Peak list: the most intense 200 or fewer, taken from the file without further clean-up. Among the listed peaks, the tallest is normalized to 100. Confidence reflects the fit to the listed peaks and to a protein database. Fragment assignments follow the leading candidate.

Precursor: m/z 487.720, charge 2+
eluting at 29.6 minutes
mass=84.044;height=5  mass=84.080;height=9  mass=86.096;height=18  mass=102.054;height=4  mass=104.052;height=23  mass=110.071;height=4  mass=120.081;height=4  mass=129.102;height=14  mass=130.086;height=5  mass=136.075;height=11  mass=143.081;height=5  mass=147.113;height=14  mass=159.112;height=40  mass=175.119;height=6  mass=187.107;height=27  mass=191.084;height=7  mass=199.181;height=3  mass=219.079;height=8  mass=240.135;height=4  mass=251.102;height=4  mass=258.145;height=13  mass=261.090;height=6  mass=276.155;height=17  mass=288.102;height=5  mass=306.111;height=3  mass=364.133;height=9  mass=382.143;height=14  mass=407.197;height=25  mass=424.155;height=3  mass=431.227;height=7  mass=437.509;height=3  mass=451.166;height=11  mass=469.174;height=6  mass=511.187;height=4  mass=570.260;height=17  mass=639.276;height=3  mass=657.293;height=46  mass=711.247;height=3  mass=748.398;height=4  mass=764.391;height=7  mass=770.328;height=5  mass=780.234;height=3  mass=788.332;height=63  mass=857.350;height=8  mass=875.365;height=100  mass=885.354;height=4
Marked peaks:
84.044 → imm E-H2O
84.080 → imm K-NH3
102.054 → imm E
104.052 → imm M
129.102 → y1-H2O
130.086 → y1-NH3
136.075 → imm Y
147.113 → y1
159.112 → a2
187.107 → b2
191.084 → int. SM-CO
219.079 → int. SM
251.102 → int. SY
258.145 → y2-H2O
261.090 → int. ME
276.155 → y2
288.102 → int. SMS-H2O
306.111 → int. SMS
364.133 → int. MSY-H2O
382.143 → int. MSY
407.197 → y3
424.155 → int. YME
469.174 → int. SMSY
511.187 → int. SYME
570.260 → y4
639.276 → y5-H2O
657.293 → y5
770.328 → y6-H2O
788.332 → y6
857.350 → y7-H2O
875.365 → y7
Peptide matches:
* VSMSYMEK - 0.99
Calculated monoisotopic mass: 973.4249 Da
Matched intensity: 86%
Cleavages seen: 7 of 7
Protein: Microtubule-binding protein (TGME49_249990, A0A125YQ73)
Protein positions: 758-765
Organism: Toxoplasma gondii
Residues the ladder does not order: none

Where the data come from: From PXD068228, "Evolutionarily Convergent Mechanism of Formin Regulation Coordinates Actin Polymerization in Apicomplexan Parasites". The sample was sourced from Toxoplasma gondii ME49. Conditions of this sample: strain: ME49; extract: in-gel tryptic digest. The sample was digested using trypsin. These spectra were measured on Orbitrap Eclipse.